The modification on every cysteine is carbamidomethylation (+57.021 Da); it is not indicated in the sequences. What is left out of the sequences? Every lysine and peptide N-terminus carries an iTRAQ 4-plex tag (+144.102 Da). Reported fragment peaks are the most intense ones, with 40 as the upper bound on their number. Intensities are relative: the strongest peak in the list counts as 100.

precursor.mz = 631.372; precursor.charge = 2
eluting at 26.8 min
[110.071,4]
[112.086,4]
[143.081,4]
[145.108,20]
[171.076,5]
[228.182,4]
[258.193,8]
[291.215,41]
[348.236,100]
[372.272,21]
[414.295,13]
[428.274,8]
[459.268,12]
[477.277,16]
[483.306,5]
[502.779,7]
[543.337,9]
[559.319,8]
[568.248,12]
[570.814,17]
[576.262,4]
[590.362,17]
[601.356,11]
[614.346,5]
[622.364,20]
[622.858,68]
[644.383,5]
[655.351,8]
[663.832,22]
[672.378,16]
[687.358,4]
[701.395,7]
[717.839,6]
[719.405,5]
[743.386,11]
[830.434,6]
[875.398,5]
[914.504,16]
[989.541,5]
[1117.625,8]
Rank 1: LREEIEGK
Certainty: 99%
Molecular formula: C49[13C]6H96N14[15N]2O17 | Calculated mass: 1260.7281 Da | Explained intensity: 70% | Protein: Periostin (POSTN, Q15063) | Organism: Homo sapiens | Neutral mass: 1260.729 Da
Peak labels:
112.086,imm. R-NH3
145.108,cleaved tag
258.193,b_1+
291.215,y_1+
348.236,y_2+
414.295,b_2+
459.268,y_3-H2O+
477.277,y_3+
502.779,y_7++
543.337,b_3+
590.362,y_4+
622.364,precursor-H2O++
622.858,precursor-NH3++
644.383,a_4+
655.351,b_4-NH3+
672.378,b_4+
701.395,y_5-H2O+
719.405,y_5+
830.434,y_6-H2O+
914.504,b_6+

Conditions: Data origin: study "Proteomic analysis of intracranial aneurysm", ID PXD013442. Material from Homo sapiens was analysed. Recorded for this sample: material: brain vessel tissue; groups in itraq mix: control and three intracranial aneurysm subgroups (pooled). The peptides come from proteins digested with trypsin. The instrument was LTQ Orbitrap, and the fragmentation method was HCD.